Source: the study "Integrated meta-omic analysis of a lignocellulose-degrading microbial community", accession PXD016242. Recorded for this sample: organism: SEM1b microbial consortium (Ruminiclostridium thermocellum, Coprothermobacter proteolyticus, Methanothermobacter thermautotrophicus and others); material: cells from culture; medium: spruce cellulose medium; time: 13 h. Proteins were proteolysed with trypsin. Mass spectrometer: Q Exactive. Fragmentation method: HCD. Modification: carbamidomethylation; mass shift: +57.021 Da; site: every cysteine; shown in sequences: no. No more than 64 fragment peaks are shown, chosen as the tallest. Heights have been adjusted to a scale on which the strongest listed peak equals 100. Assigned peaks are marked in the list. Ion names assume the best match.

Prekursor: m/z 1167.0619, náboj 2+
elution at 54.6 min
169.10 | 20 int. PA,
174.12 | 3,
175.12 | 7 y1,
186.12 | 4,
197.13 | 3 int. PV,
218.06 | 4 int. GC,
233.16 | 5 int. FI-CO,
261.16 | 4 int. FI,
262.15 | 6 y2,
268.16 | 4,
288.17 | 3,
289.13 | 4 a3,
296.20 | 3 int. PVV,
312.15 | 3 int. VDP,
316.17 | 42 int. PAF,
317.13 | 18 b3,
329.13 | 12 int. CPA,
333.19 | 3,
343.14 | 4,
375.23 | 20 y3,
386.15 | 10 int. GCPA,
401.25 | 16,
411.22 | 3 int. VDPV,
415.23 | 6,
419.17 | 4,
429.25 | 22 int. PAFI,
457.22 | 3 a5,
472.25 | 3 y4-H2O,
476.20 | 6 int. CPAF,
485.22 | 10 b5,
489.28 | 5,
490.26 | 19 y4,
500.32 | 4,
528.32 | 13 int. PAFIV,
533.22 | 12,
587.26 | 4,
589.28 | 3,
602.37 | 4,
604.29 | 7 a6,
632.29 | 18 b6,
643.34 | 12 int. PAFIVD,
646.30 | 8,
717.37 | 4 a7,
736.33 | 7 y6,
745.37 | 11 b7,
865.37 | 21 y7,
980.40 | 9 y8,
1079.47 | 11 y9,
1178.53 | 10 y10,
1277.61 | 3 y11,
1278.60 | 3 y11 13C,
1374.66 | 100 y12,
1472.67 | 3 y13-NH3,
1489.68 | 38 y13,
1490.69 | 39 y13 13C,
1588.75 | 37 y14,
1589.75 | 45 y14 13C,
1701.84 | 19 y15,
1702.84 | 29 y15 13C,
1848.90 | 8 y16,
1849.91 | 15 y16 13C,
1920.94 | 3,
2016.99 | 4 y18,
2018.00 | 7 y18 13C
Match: VGCPAFIVDPVVVDEMDDISR
Conf.: confident
Modified residues: only the fixed ones | Calculated monoisotopic mass: 2332.1079 Da | Precursor mass error: +0.6 ppm | Cleavages seen: 16 of 20 | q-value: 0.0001 | From protein: Probable butyrate kinase (buk, B5Y8N2) | Organism: Coprothermobacter proteolyticus | Observed mass: 2332.109 Da